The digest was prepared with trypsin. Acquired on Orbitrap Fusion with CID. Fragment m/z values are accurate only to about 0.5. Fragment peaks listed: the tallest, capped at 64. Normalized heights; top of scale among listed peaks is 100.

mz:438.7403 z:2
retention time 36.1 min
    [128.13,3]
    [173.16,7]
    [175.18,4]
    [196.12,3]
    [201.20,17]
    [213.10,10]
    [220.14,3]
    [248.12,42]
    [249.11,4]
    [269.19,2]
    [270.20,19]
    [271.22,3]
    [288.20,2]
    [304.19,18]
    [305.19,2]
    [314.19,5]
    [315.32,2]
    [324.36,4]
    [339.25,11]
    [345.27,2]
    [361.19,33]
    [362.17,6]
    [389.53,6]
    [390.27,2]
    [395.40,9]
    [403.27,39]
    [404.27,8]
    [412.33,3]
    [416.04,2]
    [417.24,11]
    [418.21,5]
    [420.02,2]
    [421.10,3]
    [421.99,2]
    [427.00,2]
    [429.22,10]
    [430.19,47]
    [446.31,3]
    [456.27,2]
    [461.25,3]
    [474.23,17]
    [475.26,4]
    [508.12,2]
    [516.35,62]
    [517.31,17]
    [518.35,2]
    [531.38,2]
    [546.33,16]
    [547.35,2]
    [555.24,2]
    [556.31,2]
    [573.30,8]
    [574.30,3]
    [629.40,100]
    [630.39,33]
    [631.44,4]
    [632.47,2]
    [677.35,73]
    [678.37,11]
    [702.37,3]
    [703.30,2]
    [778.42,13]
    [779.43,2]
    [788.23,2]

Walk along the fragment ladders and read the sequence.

The neutral mass of the precursor (m/z 438.7403, 2+) is 875.466 Da.

The y ladder begins at 19.018 (water plus a proton) and is read from the C-terminus:
y1 175.18: +156.16 = R
y2 304.19: +129.01 = E
y3 403.27: +99.08 = V
y4 516.35: +113.08 = L/I
y5 629.40: +113.05 = L/I
From: last y ion; to: whole peptide (MH+); difference: 247.07 = a gap that may be C(+57.02) + S (this step gives no order)

b ladder from the N-terminus, baseline proton = 1.007:
b2 248.12: +247.11 = a gap that may be C(+57.02) + S (this step gives no order)
b3 361.19: +113.07 = L/I
b4 474.23: +113.04 = L/I
b5 573.30: +99.07 = V
b6 702.37: +129.07 = E
Remaining mass between the last b ion and MH+ - H2O: 156.09 = R

Result: {247.11}LLVER, incomplete where a mass is shown. L = Leu or Ile.

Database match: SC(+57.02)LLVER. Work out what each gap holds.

SC(+57.02) weighs 247.063, for the gap of 247.11.
Its calculated mass is 875.453 Da, and the precursor gives 875.466.

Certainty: 0.99
Peak labels: 175.18 -> y1, 220.14 -> a2, 248.12 -> b2, 304.19 -> y2, 361.19 -> b3, 362.17 -> b3 isotope, 395.40 -> y6(2+), 403.27 -> y3, 404.27 -> y3 isotope, 430.19 -> precursor-H2O(2+), 446.31 -> a4, 456.27 -> b4-H2O, 474.23 -> b4, 475.26 -> b4 isotope, 516.35 -> y4, 517.31 -> y4 isotope, 573.30 -> b5, 574.30 -> b5 isotope, 629.40 -> y5, 630.39 -> y5 isotope, 702.37 -> b6